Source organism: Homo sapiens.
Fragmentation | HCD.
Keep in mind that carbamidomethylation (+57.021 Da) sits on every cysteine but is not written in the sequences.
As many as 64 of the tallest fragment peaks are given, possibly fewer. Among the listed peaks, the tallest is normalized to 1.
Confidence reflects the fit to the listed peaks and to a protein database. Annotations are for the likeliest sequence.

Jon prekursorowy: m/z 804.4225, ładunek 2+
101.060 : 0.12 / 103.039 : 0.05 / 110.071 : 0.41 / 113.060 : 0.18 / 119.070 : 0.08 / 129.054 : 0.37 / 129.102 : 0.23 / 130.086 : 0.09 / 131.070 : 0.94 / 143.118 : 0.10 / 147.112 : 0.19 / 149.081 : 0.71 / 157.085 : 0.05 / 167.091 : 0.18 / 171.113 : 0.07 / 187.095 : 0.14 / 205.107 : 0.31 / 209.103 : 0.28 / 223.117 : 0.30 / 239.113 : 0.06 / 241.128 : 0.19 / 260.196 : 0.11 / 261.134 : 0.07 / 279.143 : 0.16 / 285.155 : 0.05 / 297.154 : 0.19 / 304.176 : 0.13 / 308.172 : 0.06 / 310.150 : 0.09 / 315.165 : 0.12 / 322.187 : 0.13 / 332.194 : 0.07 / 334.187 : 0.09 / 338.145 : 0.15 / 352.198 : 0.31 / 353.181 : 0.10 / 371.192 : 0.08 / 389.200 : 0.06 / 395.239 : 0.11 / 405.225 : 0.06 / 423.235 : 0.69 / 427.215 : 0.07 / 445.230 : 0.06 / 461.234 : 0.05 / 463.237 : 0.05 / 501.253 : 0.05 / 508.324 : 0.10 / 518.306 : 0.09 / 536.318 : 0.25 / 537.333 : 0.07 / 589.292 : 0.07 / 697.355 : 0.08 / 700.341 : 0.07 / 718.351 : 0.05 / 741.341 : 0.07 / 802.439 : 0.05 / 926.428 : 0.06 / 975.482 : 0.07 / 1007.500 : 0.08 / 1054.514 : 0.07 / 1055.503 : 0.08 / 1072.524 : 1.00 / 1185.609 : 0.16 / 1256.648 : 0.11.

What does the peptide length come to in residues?
Length: 15 residues.

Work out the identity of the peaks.
147.112 [y1+] | 332.194 [y3+] | 461.234 [y4+] | 589.292 [y5+] | 975.482 [y9+] | 1072.524 [y10+] | 1185.609 [y11+] | 1256.648 [y12+] | 697.355 [y13++] | 352.198 [b3+] | 423.235 [b4+] | 536.318 [b5+] | 129.102 [y1-H2O+] | 130.086 [y1-NH3+] | 315.165 [y3-NH3+] | 1054.514 [y10-H2O+] | 1055.503 [y10-NH3+] | 334.187 [b3-H2O+] | 405.225 [b4-H2O+] | 518.306 [b5-H2O+] | 395.239 [a4+] | 508.324 [a5+] | 310.150 [internal THA] | 322.187 [internal HAL] | 110.071 [immonium H]

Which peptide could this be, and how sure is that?
  LTHALPGLSEQEGQK	firm

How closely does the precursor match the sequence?
That is an error of -0.6 ppm, since the calculated m/z is 804.4230.

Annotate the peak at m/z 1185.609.
The signal at m/z 1185.609 is annotated y11+: the last 11 residues (LPGLSEQEGQK), charge 1+.

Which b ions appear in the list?
b3, b4 and b5.